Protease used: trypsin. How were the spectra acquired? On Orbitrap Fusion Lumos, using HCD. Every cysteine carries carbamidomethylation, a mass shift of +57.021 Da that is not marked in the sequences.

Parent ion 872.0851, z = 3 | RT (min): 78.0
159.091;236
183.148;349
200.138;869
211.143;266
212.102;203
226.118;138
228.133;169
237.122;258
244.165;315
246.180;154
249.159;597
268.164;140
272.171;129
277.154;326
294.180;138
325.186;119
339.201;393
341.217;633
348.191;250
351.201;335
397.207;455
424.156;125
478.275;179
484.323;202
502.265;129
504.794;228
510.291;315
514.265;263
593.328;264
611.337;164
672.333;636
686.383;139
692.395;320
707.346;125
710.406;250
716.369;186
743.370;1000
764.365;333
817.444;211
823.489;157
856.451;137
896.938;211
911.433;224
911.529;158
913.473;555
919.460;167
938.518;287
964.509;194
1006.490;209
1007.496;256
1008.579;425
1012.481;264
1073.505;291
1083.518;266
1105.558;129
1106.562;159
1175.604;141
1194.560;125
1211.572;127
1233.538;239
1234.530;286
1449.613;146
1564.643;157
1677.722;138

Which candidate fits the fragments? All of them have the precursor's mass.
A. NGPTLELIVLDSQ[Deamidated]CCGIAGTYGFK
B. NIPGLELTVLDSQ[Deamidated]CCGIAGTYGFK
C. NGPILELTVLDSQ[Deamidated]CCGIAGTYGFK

Answer: B
Matched b and y ions per candidate: 12 for A, 14 for B and 12 for C.

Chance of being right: 0.95
Labelled peaks: a2 = 200.14; b2 = 228.13; internal-IPG = 268.16; y2-NH3 = 277.15; y2 = 294.18; b3 = 325.19; y3 = 351.20; internal-PGLE = 397.21; internal-PGLEL = 510.29; y4 = 514.27; internal-PGLELT = 611.34; y6 = 672.33; y7 = 743.37; y8 = 856.45; y9 = 913.47; y10 = 1073.51; y11 = 1233.54; y13 = 1449.61; y14 = 1564.64; y15 = 1677.72